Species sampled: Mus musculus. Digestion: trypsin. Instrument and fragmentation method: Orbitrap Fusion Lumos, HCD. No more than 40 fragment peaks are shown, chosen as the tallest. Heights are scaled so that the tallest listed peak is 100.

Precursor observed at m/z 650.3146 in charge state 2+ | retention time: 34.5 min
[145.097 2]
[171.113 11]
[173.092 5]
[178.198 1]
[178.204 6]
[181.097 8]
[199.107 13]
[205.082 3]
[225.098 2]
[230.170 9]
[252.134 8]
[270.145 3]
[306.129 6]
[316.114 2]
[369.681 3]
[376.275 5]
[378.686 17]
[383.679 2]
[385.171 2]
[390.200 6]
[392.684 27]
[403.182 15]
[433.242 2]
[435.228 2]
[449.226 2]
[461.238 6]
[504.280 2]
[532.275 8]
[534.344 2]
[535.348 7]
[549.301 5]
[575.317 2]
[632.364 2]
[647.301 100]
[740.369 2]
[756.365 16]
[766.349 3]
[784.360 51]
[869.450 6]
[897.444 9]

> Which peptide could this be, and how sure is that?
[TMT6plex]-C[Carbamidomethyl]AADHLPTAD
Probability correct: 99%

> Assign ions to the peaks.
205.082	y2
306.129	y3
403.182	y4
390.200	b1
461.238	b2
532.275	b3
647.301	b4
784.360	b5
392.684	b5++
897.444	b6
449.226	b6++
385.171	y4-H2O
766.349	b5-H2O
383.679	b5-H2O++
433.242	a2
504.280	a3
756.365	a5
869.450	a6
145.097	internal TA-CO
171.113	internal PT-CO
173.092	internal TA
181.097	internal PT-H2O
199.107	internal PT
252.134	internal PTA-H2O
270.145	internal PTA
230.170	whole tag

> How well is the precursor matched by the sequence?
A theoretical m/z of 650.3137 puts the error at +1.4 ppm.

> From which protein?
Formylglycine-generating enzyme (Sumf1, Q8R0F3), residues 363 to 372.